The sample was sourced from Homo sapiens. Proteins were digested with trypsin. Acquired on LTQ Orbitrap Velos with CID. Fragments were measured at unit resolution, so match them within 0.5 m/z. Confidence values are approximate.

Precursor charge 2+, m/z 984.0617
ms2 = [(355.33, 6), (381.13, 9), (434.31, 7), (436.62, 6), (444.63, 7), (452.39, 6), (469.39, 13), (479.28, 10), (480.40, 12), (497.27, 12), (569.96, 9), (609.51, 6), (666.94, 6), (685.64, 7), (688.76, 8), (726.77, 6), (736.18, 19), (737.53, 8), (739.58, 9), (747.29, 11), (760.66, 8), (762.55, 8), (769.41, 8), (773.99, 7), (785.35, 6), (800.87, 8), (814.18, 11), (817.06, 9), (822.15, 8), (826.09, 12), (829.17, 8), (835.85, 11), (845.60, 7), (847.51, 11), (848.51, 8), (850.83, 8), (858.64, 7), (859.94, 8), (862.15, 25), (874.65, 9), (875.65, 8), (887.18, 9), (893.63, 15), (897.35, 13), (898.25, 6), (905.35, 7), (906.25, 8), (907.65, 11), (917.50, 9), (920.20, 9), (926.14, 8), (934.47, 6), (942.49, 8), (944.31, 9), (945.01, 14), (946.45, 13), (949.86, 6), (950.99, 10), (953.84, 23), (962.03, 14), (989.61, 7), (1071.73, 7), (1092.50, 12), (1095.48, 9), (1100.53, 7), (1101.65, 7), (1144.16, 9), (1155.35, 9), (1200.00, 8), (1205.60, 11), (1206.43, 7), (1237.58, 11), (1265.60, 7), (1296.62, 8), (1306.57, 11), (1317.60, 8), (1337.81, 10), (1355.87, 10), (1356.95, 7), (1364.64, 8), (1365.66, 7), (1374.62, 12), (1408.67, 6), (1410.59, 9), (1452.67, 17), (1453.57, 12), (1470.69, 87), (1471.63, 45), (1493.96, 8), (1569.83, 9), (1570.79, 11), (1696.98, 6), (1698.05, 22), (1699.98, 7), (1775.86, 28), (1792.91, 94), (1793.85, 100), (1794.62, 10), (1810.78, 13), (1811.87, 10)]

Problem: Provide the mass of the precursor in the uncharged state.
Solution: Taking the proton mass 1.00728 off the m/z and then multiplying by 2 gives 1966.109 Da.

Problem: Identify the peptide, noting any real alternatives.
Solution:
#1 RLKVPPAINQFTQALDR (firm, 99%)

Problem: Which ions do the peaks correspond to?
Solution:
m/z 1793.85: b16 iso1
m/z 1792.91: b16
m/z 1470.69: y13
m/z 1471.63: y13 iso1
m/z 1775.86: b16-NH3
m/z 1452.67: y13-H2O
m/z 469.39: a4
m/z 1453.57: y13-H2O iso1
m/z 497.27: b4
m/z 1092.50: y9
m/z 847.51: a8
m/z 1205.60: y10
m/z 1570.79: y14 iso1
m/z 479.28: b4-H2O
m/z 1569.83: y14
m/z 381.13: b3-NH3
m/z 762.55: b7
m/z 1100.53: b10-NH3
m/z 1206.43: y10 iso1
m/z 989.61: b9
m/z 726.77: y13-H2O++
m/z 785.35: y14++

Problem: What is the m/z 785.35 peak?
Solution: The ion y14++ accounts for m/z 785.35: the last 14 residues (VPPAINQFTQALDR), charge 2+.

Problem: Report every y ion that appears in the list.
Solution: y9, y10, y13 and y14.